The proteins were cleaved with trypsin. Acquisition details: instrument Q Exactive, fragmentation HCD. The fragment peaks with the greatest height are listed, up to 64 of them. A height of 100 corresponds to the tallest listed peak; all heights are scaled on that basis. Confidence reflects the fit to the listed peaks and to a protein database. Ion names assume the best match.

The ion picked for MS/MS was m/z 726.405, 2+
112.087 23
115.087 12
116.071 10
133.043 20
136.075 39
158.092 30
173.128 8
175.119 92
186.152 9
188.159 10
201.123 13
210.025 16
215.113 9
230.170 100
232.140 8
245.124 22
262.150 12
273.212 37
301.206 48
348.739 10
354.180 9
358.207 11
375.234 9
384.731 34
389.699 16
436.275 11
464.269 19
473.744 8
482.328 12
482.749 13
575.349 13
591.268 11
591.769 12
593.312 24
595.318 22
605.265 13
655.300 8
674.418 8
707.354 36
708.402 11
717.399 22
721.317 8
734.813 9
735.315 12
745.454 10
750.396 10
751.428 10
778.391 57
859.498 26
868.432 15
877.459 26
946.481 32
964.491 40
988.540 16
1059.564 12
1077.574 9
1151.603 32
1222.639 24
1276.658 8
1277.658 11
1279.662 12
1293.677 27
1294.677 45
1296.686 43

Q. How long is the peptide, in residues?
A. Residue count: 11.

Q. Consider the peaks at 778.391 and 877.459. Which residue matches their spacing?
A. The gap is 99.068, which matches valine (V), residue mass 99.068.

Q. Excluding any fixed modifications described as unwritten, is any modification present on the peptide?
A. Yes, it is modified: a TMT 6/10/11-plex tag on the N-terminus.

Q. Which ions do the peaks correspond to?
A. imm. R-NH3 = 112.09 | imm. Y = 136.08 | y1-NH3 = 158.09 | internal SI-CO = 173.13 | y1 = 175.12 | internal SI = 201.12 | tag ion = 230.17 | y2-NH3 = 245.12 | y2 = 262.15 | a1 = 273.21 | b1 = 301.21 | y3-NH3 = 358.21 | y3 = 375.23 | a2 = 436.28 | b2 = 464.27 | y5 = 575.35 | b3 = 593.31 | y6 = 674.42 | b4 = 707.35 | precursor-H2O++ = 717.40 | y7 = 745.45 | a5 = 750.40 | b5 = 778.39 | y8 = 859.50 | b6 = 877.46 | b7-H2O = 946.48 | b7 = 964.49 | y9 = 988.54 | b8-H2O = 1059.56 | b8 = 1077.57 | y10 = 1151.60

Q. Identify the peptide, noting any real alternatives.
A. [TMT6plex]-AYENAVSILSR (almost certain)

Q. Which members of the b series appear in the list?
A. b1, b2, b3, b4, b5, b6, b7 and b8.

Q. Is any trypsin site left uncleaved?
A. No site was missed.

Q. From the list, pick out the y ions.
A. y1, y2, y3, y5, y6, y7, y8, y9 and y10.

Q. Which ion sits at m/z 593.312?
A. Ion b3 is the peak at m/z 593.312: the first 3 residues (AYE), charge 1+.